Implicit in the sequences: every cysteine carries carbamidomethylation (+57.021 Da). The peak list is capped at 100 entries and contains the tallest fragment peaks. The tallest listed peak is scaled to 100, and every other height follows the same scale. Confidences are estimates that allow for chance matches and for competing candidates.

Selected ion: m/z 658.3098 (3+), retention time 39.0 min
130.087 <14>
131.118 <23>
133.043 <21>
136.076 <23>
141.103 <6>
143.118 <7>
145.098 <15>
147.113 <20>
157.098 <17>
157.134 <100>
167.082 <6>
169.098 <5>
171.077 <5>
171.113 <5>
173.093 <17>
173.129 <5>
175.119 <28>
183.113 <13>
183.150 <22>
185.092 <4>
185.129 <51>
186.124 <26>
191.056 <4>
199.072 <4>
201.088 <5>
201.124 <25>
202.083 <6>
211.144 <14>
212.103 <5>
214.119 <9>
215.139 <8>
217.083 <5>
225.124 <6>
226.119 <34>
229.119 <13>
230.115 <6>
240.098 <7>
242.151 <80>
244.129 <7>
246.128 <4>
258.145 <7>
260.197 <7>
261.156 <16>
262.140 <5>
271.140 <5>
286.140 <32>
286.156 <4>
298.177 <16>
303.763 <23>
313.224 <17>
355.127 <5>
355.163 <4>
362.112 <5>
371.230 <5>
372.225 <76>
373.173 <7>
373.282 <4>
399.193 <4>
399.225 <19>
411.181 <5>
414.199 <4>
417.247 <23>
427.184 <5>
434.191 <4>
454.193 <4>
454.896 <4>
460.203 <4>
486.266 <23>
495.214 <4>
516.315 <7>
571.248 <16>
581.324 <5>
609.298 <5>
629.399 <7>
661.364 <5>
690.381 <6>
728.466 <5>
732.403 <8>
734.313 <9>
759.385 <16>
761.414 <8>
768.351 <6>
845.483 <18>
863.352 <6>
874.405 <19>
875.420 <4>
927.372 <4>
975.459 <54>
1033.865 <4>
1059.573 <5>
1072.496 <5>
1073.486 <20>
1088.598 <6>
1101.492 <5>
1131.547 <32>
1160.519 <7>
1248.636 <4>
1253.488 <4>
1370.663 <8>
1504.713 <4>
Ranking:
* IQSNCPLSPIEYHGDDK: 99%
Monoisotopic mass: 1971.8996 Da; Intensity explained: 19%; Protein's organism: Equus caballus; Stretches of unproven order: I1-Q2, S3-C5, P6-L7, P9-I10, G14-D15
Identified fragments: 130.09 is y1-NH3 | 133.04 is immonium C(cam) | 136.08 is immonium Y | 147.11 is y1 | 225.12 is b2-NH3 | 242.15 is b2 | 244.13 is y2-H2O | 262.14 is y2 | 434.19 is y4 | 571.25 is y5 | 734.31 is y6 | 863.35 is y7 | 1073.49 is y9 | 1160.52 is y10 | 1370.66 is y12

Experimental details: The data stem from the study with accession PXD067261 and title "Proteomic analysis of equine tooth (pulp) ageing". The material is from Equus caballus. Sample conditions: material: dental pulp of cheek tooth; extract: guanidine hydrochloride extract. Enzyme: trypsin. The peptides were measured on Q Exactive HF.